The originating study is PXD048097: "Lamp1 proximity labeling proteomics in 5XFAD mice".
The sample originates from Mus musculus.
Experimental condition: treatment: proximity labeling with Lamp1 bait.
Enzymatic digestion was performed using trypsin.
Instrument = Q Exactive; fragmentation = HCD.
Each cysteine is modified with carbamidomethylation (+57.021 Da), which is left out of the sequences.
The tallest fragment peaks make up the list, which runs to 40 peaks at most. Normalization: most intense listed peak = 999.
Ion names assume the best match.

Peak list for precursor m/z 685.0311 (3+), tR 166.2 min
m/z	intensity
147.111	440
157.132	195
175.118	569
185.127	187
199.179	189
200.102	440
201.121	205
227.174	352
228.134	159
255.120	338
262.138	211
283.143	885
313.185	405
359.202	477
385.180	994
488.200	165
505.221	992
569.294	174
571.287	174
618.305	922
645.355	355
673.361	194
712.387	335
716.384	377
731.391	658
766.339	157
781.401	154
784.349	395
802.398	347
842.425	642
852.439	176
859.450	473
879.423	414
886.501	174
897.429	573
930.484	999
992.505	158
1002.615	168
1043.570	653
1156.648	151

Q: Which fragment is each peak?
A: 147.111 is y1 +K, 262.138 is y2 +D, 505.221 is y4 +NE, 618.305 is y5 +L, 731.391 is y6 +L, 859.450 is y7 +Q, 930.484 is y8 +A, 1043.570 is y9 +L, 1156.648 is y10 +L, 784.349 is b7, 897.429 is b8 +L, 488.200 is y4-NH3, 842.425 is y7-NH3, 766.339 is b7-H2O, 879.423 is b8-H2O, 992.505 is b9-H2O, 283.143 is a2, 157.132 is internal-LA-CO, 185.127 is internal-LA, 199.179 is internal-LL-CO, 200.102 is internal-AQ, 227.174 is internal-LL, 228.134 is internal-LN, 313.185 is internal-LAQ

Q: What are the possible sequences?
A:
#1 FYTESGVLLLAQLLNEDK: 99%

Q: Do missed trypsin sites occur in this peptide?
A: No missed cleavages.

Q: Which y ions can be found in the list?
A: y1, y2, y4, y5, y6, y7, y8, y9 and y10.